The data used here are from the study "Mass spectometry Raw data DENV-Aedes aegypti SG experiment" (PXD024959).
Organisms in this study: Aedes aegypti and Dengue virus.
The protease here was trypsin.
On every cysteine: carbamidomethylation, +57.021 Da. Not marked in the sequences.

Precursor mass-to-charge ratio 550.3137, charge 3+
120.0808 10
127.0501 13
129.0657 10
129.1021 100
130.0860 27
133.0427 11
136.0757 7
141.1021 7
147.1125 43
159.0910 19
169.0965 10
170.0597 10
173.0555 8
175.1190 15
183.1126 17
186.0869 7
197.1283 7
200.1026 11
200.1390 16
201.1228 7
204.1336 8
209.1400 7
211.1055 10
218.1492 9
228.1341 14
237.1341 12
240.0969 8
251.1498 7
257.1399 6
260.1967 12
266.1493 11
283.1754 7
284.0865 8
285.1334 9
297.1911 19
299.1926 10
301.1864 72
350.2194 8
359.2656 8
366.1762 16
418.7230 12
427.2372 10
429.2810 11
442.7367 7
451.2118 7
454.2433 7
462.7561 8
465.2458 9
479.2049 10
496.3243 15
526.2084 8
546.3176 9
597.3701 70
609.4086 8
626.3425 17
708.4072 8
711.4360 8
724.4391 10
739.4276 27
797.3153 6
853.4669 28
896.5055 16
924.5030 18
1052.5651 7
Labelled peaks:
  129.1021 y1-18
  130.0860 y1-17
  141.1021 PA-28 internal
  147.1125 y1
  159.0910 immonium W
  169.0965 PA internal
  186.0869 NA internal
  197.1283 PV internal
  200.1026 AQ internal
  200.1390 AK internal
  204.1336 y2
  228.1341 LN internal
  283.1754 y3-18
  297.1911 PAK internal
  299.1926 y6^2
  301.1864 y3
  418.7230 b7-17^2
  427.2372 b7^2
  429.2810 y4
  454.2433 b8-17^2
  462.7561 b8^2
  597.3701 y6
  626.3425 b5
  708.4072 y7-17
  739.4276 b6
  853.4669 b7
  896.5055 a8
  924.5030 b8
  1052.5651 b9
Match: WSRPVLNAQPAKPGK
Conf.: almost certain
Could also be: none
PTMs: none; Calculated mass: 1647.9209 Da; Precursor mass error: -1.0 ppm; Matched intensity: 65%; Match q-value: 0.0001; Protein match: Large ribosomal subunit protein uL13 (110677764, Q1HR63); Taxon: Aedes aegypti; Stretches of unproven order: W1-V5, P10-A11